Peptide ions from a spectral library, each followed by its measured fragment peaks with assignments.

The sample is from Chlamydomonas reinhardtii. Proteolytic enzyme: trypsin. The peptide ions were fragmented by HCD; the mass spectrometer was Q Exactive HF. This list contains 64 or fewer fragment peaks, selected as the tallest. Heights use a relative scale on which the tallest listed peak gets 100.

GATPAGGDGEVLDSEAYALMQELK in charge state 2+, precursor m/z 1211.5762
169.097 [74]
171.113 [19]
175.119 [81]
181.097 [28]
183.113 [18]
183.149 [23]
185.092 [20]
185.128 [18]
187.072 [22]
187.144 [87]
197.129 [28]
199.108 [21]
201.123 [21]
211.144 [19]
212.103 [52] (b(3)-18)
213.088 [18]
215.139 [86]
226.118 [79] (internal-PAG)
230.114 [41] (b(3))
235.108 [18]
240.099 [18]
252.133 [23] (internal-ATP-18)
258.110 [37]
260.107 [32]
260.197 [52] (y(2))
270.145 [18] (internal-ATP)
272.171 [20]
283.140 [66] (internal-PAGG)
301.114 [17] (internal-AGGD)
306.144 [20] (internal-AYA)
309.156 [18] (b(4)-18)
314.208 [23]
352.162 [19]
354.214 [17]
371.191 [18] (internal-QEL)
371.230 [35] (y(3)-18)
389.149 [48] (internal-MQE)
389.240 [26] (y(3))
398.168 [100] (internal-PAGGD)
499.288 [18] (y(4)-18)
500.274 [34] (y(4)-17)
502.232 [29] (internal-LMQE)
517.299 [33] (y(4))
538.224 [17]
556.236 [27]
566.217 [30]
584.231 [55]
618.295 [60]
637.253 [17]
648.340 [76] (y(5))
683.296 [29]
750.333 [30]
761.428 [42] (y(6))
832.463 [46] (y(7))
911.408 [20]
995.531 [24] (y(8))
1066.562 [28] (y(9))
1096.498 [38]
1157.538 [30]
1194.501 [24]
1282.638 [31] (y(11))
1397.659 [36] (y(12))
1510.752 [30] (y(13))
1609.793 [22]
P(correct): 0.99

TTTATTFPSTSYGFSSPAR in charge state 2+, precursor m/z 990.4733
136.075 [14] (imm. Y)
139.622 [5]
139.734 [5]
145.097 [8] (internal-TA-28)
147.112 [12]
155.082 [10] (internal-TA-18)
157.097 [7]
159.077 [5]
167.081 [9]
173.092 [17] (internal-TA)
175.106 [6] (a(2))
175.120 [18] (y(1))
185.092 [34] (b(2)-18)
203.102 [15] (b(2))
228.133 [6]
238.119 [10] (internal-SPA-18)
249.124 [6] (internal-TF)
250.117 [4]
256.129 [21] (internal-SPA)
268.129 [23]
272.172 [5]
286.138 [21] (b(3)-18)
295.141 [6]
313.151 [8]
321.157 [6]
326.181 [12] (y(3)-17)
327.131 [7]
332.159 [10] (internal-FPS)
339.165 [17]
343.207 [11] (y(3))
357.175 [14] (b(4)-18)
365.218 [5]
388.188 [4]
413.221 [7] (y(4)-17)
415.198 [7]
422.205 [6]
430.235 [7] (y(4))
440.216 [11]
512.287 [4]
523.253 [7]
541.262 [8]
586.319 [7]
587.323 [26]
616.280 [5]
617.285 [7]
712.325 [5]
721.360 [8] (y(7))
730.322 [4]
834.519 [5]
844.400 [9]
896.383 [4]
926.444 [7]
972.488 [13]
973.476 [8]
1072.500 [9] (y(10))
1137.935 [5]
1159.540 [7] (y(11))
1238.577 [10] (y(12)-18)
1239.562 [12] (y(12)-17)
1256.589 [100] (y(12))
1403.655 [24] (y(13))
1504.702 [15] (y(14))
1605.776 [6]
1606.739 [5]
P(correct): 0.99